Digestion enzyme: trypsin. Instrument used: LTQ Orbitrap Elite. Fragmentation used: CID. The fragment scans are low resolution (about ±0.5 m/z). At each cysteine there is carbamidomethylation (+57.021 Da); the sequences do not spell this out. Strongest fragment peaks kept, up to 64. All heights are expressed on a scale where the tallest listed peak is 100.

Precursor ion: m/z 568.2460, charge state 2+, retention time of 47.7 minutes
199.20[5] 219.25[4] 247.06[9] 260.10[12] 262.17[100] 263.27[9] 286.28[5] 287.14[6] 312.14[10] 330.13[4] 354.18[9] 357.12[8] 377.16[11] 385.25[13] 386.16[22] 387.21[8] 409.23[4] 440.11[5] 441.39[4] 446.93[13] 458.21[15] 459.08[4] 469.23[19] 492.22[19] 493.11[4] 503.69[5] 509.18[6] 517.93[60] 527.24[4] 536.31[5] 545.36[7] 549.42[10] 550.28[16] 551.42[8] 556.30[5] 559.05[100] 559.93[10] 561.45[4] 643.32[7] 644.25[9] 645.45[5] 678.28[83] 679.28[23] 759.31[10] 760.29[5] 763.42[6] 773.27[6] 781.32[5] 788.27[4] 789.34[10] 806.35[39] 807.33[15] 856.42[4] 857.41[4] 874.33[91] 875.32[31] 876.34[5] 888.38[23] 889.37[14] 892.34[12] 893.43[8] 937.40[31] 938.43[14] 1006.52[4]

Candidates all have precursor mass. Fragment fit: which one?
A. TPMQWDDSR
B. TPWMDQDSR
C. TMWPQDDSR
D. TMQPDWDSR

Choice A, TPMQWDDSR.

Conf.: 0.99
Ions assigned:
262.17	y2
559.05	p-H2O++
874.33	b7
678.28	y5
517.93	y8++
806.35	y6
937.40	y7
875.32	b7 iso1
679.28	y5 iso1
469.23	y7++
492.22	y4
458.21	b4
807.33	y6 iso1
938.43	y7 iso1
377.16	y3
312.14	b3-H2O
759.31	b6
789.34	y6-NH3
644.25	b5
199.20	b2
440.11	b4-H2O
645.45	b5 iso1
760.29	b6 iso1
330.13	b3
856.42	b7-H2O
459.08	b4 iso1
493.11	y4 iso1
788.27	y6-H2O